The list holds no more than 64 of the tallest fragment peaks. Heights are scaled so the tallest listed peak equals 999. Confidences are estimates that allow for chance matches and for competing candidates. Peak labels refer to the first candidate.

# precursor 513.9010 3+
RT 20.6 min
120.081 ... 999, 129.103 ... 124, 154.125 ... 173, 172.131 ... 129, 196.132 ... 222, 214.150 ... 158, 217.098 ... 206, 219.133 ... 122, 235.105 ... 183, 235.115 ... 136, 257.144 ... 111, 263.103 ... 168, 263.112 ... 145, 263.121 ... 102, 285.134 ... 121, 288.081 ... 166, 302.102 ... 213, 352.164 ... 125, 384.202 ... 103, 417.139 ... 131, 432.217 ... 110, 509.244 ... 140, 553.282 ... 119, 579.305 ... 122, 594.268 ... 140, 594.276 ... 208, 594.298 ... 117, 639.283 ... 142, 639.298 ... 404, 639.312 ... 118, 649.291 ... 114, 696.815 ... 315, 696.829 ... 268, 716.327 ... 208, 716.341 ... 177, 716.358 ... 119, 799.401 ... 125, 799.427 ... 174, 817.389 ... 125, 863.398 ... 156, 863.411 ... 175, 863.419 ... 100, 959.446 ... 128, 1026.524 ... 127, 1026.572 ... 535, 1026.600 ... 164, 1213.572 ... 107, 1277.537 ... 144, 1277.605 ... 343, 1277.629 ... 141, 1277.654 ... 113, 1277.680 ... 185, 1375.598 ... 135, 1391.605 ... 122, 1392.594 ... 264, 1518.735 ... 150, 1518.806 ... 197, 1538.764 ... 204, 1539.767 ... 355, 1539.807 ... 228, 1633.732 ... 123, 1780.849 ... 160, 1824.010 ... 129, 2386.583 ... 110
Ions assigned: immonium F 120.081, y1-H2O 129.103, a2 235.105, b2 263.103, int DGD 288.081, int GDE 302.102, int HVD 352.164, int FHV 384.202, b4-H2O 417.139, y7^2 432.217, y9^2 553.282, y11^2 639.298, y12^2 696.815, y6 716.341, y7 863.411, y8-NH3 959.446, y11 1277.605, b12-H2O 1375.598, y12 1392.594
First choice: FDGDEIFHVDM(ox)AK
How sure: fairly high, 90%
Molecular formula: C68H98N16O23S | Calculated monoisotopic mass: 1538.6711 Da | Explained intensity: 38% | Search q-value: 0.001 | Source protein: HLA class II histocompatibility antigen, DR alpha chain (HLA-DRA, P01903) | Protein positions: 51-63 | Order taken from the database: G3-D4, E5-I6, H8-K13

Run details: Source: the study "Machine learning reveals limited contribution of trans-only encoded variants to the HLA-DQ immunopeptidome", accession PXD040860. Sample species: Homo sapiens. Sample details: run type: fraction series; strain: IHW09075; material: HLA-homozygous B lymphoblastoid cells; medium: RPMI with 15% fetal bovine serum and sodium pyruvate; extract: HLA-DQ-bound peptides (SPVL3 antibody affinity eluate); fraction: RP-HPLC fraction 21. Digestion: none; peptides measured without protease treatment. The data come from TripleTOF 5600.